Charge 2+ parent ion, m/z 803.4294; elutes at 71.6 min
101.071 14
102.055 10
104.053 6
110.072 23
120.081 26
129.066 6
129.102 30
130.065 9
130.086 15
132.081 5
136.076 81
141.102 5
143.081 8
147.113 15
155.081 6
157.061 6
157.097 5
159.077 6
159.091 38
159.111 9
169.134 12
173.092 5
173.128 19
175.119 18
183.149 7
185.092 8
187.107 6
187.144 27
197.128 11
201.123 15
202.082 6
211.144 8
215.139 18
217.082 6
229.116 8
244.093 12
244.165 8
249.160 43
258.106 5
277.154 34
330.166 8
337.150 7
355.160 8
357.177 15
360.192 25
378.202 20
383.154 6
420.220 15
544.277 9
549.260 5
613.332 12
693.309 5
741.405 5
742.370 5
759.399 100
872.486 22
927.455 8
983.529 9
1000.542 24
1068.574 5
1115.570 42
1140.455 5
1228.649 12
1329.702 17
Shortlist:
* YLTIDQLPLESSAR (0.99)
Modified residues: none
Theoretical neutral mass: 1604.8410 Da
Error: +2.0 ppm
Bond coverage: 9 of 13
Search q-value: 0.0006
Protein match: Bifunctional lysine-specific demethylase and histidyl-hydroxylase NO66 (NO66, Q7K4H4)
Location: 619-632
Species: Drosophila melanogaster
Order taken from the database: Y1-L2, P8-L9, S11-A13
Peak labels: y7 = 759.399, imm(Y) = 136.076, a2 = 249.160, y10 = 1115.570, b2 = 277.154, int LT-CO = 187.144, b3-H2O = 360.192, y9 = 1000.542, y8 = 872.486, b3 = 378.202, y1 = 175.119, int LT = 215.139, y12 = 1329.702, int ID-CO = 201.123, y4 = 420.220, int IDQ = 357.177, imm(Q) = 101.071, y11 = 1228.649, int DQ = 244.093, int LT-H2O = 197.128, imm(E) = 102.055, int LP = 211.144, int ID = 229.116, int TID = 330.166, int LP-CO = 183.149, int ES = 217.082, int SA = 159.077, y7-NH3 = 742.370, y5 = 549.260

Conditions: Source species: Drosophila melanogaster. Cleaved with trypsin. Fragmentation by HCD; spectra measured on Q Exactive.